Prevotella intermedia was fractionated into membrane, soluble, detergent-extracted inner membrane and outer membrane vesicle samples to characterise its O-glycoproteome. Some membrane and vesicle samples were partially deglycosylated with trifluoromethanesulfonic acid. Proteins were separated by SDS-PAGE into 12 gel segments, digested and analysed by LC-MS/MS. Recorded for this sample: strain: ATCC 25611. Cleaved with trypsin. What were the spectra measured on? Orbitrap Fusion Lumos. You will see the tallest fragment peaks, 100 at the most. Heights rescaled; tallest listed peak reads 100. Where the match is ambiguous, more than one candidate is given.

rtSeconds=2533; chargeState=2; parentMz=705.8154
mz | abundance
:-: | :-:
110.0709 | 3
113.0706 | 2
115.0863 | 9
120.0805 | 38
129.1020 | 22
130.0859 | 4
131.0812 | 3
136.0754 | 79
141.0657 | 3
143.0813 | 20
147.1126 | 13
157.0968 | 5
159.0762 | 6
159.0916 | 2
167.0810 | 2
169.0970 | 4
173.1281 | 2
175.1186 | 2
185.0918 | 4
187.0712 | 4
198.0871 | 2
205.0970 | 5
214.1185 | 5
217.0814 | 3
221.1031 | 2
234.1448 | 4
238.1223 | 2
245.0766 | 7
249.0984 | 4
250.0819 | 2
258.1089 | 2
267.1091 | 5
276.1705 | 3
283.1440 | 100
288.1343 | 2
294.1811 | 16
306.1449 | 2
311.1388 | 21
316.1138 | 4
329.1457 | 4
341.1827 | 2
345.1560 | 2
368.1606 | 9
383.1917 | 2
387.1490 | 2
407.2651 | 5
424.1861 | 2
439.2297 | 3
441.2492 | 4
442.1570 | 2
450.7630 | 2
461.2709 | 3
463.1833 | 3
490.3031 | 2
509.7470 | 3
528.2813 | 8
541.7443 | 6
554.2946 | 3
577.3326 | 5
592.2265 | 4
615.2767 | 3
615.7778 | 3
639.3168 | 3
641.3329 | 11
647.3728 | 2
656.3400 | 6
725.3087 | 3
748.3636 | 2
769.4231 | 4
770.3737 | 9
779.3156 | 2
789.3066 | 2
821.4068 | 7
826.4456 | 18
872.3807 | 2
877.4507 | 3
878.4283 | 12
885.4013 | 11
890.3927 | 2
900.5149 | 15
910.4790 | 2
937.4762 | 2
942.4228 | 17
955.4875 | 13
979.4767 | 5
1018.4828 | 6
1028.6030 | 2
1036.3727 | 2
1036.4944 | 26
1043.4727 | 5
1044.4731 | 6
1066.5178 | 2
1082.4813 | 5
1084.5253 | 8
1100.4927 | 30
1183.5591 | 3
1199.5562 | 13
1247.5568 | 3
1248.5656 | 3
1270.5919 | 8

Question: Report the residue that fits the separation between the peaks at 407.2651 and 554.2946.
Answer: Delta = 147.0295; match: methionine (M) with oxidation (residue mass 147.0354).

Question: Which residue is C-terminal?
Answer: It is lysine (K).

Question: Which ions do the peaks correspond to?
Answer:
y1: 147.1126
y2: 294.1811
y3: 407.2651
y4: 554.2946
y5: 641.3329
y6: 770.3737
y7: 885.4013
y8: 942.4228
y9: 1043.4727
y10: 1100.4927
y11: 1247.5568
b2: 311.1388
b3: 368.1606
y1-H2O: 129.1020
y1-NH3: 130.0859
y2-H2O: 276.1705
y4-CH4SO: 490.3031
y5-CH4SO: 577.3326
y7-CH4SO: 821.4068
y8-CH4SO: 878.4283
y9-CH4SO: 979.4767
y10-CH4SO: 1036.4944
y10-H2O: 1082.4813
y10-H2O++: 541.7443
y11-CH4SO: 1183.5591
y11-H2O++: 615.2767
a2: 283.1440
internal GT-CO: 131.0812
internal GT-H2O: 141.0657
internal GT: 159.0762
internal FG: 205.0970
internal ES: 217.0814
internal N[+0.9840]E: 245.0766
internal FGT-H2O: 288.1343
internal FGT: 306.1449
imm. F: 120.0805
imm. Y: 136.0754
y11-H2O++ isotope: 615.7778
y9 isotope: 1044.4731
y11 isotope: 1248.5656

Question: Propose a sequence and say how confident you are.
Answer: YFGTGN[+0.9840]ESM[+15.9949]LFK
Match confidence: high
Next best: none in contention

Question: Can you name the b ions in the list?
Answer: b2 and b3.

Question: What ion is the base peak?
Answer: Ion: a2. m/z: 283.1440. Corresponds to the first 2 residues (YF), charge 1+, minus CO.